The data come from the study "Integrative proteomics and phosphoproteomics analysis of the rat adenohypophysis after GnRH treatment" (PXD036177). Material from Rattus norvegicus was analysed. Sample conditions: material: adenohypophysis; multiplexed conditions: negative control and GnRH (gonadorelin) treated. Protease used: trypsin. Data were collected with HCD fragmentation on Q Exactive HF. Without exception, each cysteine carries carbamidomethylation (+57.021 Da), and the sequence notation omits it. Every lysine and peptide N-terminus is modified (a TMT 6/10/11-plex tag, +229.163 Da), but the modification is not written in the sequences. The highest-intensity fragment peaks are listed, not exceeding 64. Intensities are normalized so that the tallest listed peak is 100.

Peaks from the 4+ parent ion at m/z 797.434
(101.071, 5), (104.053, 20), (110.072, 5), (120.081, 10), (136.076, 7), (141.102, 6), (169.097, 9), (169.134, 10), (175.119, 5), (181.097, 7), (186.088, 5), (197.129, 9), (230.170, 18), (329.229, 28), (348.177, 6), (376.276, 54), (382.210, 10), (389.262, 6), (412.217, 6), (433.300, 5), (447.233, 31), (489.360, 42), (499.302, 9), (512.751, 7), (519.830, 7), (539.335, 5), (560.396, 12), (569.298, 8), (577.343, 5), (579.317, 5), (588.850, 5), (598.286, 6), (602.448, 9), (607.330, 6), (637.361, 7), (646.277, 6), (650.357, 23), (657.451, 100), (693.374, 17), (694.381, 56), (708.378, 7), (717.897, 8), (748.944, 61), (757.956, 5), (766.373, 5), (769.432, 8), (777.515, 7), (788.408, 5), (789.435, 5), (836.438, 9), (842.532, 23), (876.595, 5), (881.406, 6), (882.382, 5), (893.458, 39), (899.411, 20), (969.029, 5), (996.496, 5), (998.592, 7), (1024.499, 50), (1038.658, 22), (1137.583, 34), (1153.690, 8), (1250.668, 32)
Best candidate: TEFTQGMILPTVNGESVDPVGQPALK
Estimated probability: 0.99
Modifications: only the fixed ones; Elemental formula: C136[13C]8H234N32[15N]2O44S; Share of listed intensity explained: 61%; From protein: Activator of 90 kDa heat shock protein ATPase homolog 1 (Ahsa1, M0R811); Species: Rattus norvegicus; Observed mass: 3185.707 Da
Fragment ions:
(101.071, 5) imm. Q, (104.053, 20) imm. M, (110.072, 5) unknown, (120.081, 10) imm. F, (136.076, 7) unknown, (141.102, 6) internal PA-CO, (169.097, 9) internal PA, (169.134, 10) internal PV-CO, (175.119, 5) unknown, (181.097, 7) unknown, (186.088, 5) internal QG, (197.129, 9) internal PV, (230.170, 18) whole tag, (329.229, 28) y(4)++, (348.177, 6) unknown, (376.276, 54) y(1), (382.210, 10) internal PVGQ, (389.262, 6) unknown, (412.217, 6) internal PTVN, (433.300, 5) unknown, (447.233, 31) unknown, (489.360, 42) y(2), (499.302, 9) unknown, (512.751, 7) unknown, (519.830, 7) y(8)++, (539.335, 5) unknown, (560.396, 12) y(3), (569.298, 8) unknown, (577.343, 5) y(9)++, (579.317, 5) unknown, (588.850, 5) unknown, (598.286, 6) internal PTVNGE, (602.448, 9) unknown, (607.330, 6) b(3), (637.361, 7) unknown, (646.277, 6) unknown, (650.357, 23) unknown, (657.451, 100) y(4), (693.374, 17) unknown, (694.381, 56) unknown, (708.378, 7) b(4), (717.897, 8) unknown, (748.944, 61) unknown, (757.956, 5) unknown, (766.373, 5) unknown, (769.432, 8) unknown, (777.515, 7) unknown, (788.408, 5) unknown, (789.435, 5) unknown, (836.438, 9) b(5), (842.532, 23) y(6), (876.595, 5) unknown, (881.406, 6) unknown, (882.382, 5) unknown, (893.458, 39) b(6), (899.411, 20) unknown, (969.029, 5) y(17)++, (996.496, 5) unknown, (998.592, 7) unknown, (1024.499, 50) b(7), (1038.658, 22) y(8), (1137.583, 34) b(8), (1153.690, 8) y(9), (1250.668, 32) b(9)